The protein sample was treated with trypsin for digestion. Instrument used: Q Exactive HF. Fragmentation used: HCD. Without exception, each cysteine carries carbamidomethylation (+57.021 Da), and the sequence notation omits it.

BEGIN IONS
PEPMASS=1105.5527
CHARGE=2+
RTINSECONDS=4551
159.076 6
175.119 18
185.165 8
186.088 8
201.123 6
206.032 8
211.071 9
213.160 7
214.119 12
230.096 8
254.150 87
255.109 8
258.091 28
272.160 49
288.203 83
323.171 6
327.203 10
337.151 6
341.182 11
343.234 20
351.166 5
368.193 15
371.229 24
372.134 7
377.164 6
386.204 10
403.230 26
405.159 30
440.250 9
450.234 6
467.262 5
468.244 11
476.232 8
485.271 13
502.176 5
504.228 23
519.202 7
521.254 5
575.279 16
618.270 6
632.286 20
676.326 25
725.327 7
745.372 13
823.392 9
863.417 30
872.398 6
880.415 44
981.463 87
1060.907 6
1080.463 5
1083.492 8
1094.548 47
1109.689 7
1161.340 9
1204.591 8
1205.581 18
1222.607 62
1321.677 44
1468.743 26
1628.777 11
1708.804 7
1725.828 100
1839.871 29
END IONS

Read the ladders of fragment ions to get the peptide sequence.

The precursor has m/z 1105.5527 and charge 2+, which gives a neutral mass of 2209.091 Da.

y ladder, starting at 19.018 for water plus a proton, read from the C-terminus:
y1 175.119: +156.101 = R
y2 288.203: +113.084 = L/I
y3 403.230: +115.027 = D
y5 575.279: +172.049 = a gap that may be D + G (this step gives no order)
y6 676.326: +101.047 = T
y7 823.392: +147.066 = F
y8 880.415: +57.023 = G
y9 981.463: +101.048 = T
y10 1094.548: +113.085 = L/I
y11 1222.607: +128.059 = Q
y12 1321.677: +99.070 = V
y13 1468.743: +147.066 = F
y14 1628.777: +160.034 = C(+57.02)
y15 1725.828: +97.051 = P
y16 1839.871: +114.043 = N
Step from the last y ion to MH+: 370.23 = unidentified residues

For the b series, read from the N-terminus and start from a proton (1.007):
b2 159.076: +158.069 = a gap that may be A + S, or G + T (this step gives no order)
b3 272.160: +113.084 = L/I
b4 371.229: +99.069 = V
b5 485.271: +114.042 = N

Reading, N- to C-terminus: <gap 158.069>LVNPCFVQLTGFT<gap 172.049>DLR (unresolved stretches are given as masses). L stands for leucine or isoleucine, which have the same mass.

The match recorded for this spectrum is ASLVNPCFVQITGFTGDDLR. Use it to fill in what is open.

- AS: calculated 158.069, observed 158.069
- GD: calculated 172.048, observed 172.049
The peptide's calculated mass is 2209.084 Da.

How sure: secure
Assignments: 159.08 [b(2)], 175.12 [y(1)], 185.17 [internal LV-CO], 201.12 [internal SL], 213.16 [internal LV], 214.12 [internal VN], 230.10 [internal PC-CO], 254.15 [b(3)-H2O], 258.09 [internal PC], 272.16 [b(3)], 288.20 [y(2)], 327.20 [internal LVN], 343.23 [a(4)], 371.23 [b(4)], 372.13 [internal NPC], 386.20 [y(3)-NH3], 403.23 [y(3)], 405.16 [internal PCF], 467.26 [b(5)-H2O], 468.24 [b(5)-NH3], 485.27 [b(5)], 504.23 [internal PCFV], 519.20 [internal NPCF], 575.28 [y(5)], 632.29 [internal PCFVQ], 676.33 [y(6)], 725.33 [b(7)-NH3], 745.37 [internal PCFVQI], 823.39 [y(7)], 863.42 [y(15)^2+], 872.40 [b(8)-NH3], 880.42 [y(8)], 981.46 [y(9)], 1094.55 [y(10)], 1204.59 [y(11)-H2O], 1205.58 [y(11)-NH3], 1222.61 [y(11)], 1321.68 [y(12)], 1468.74 [y(13)], 1628.78 [y(14)], 1708.80 [y(15)-NH3], 1725.83 [y(15)], 1839.87 [y(16)]